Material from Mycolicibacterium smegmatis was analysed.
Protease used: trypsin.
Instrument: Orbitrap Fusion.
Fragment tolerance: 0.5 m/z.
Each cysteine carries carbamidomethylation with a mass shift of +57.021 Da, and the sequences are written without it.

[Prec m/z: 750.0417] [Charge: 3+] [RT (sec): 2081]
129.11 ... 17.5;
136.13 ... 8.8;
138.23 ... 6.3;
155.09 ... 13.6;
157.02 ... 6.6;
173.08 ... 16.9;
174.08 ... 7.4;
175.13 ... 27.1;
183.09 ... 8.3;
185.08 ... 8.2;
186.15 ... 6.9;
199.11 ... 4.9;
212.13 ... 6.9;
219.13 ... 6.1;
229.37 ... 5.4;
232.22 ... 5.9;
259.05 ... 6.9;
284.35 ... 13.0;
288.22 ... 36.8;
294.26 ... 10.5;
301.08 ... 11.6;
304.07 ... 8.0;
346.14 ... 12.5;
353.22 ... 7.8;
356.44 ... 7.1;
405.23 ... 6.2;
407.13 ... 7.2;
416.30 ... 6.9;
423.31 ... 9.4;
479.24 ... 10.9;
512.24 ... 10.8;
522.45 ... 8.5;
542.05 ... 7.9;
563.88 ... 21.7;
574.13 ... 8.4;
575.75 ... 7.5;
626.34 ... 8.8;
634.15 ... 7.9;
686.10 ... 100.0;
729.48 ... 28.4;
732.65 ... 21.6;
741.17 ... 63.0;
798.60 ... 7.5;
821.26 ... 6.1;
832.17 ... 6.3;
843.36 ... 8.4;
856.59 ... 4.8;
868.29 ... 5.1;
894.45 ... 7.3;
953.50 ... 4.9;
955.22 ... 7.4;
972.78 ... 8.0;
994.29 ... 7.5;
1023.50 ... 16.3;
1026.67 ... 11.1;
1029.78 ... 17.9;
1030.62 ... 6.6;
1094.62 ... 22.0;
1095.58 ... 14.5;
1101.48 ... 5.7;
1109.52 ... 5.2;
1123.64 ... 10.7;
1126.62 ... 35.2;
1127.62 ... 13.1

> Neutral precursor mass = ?
2247.103 Da, the result of (m/z minus 1.00728) times 3.

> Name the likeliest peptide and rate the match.
YPHRPSEVGVPGENPNLTER (99%)

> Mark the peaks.
175.13	y1
304.07	y2
405.23	y3
729.48	y6
843.36	y7
1029.78	y9
1126.62	y10
563.88	y10++
1023.50	b9
512.24	b9++
972.78	y8 or b18++
136.13	Y immonium
1030.62	y9 isotope
1127.62	y10 isotope

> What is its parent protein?
Conserved hypothetical proline rich protein (MSMEI_4248, I7GDB0), residues 33 to 52.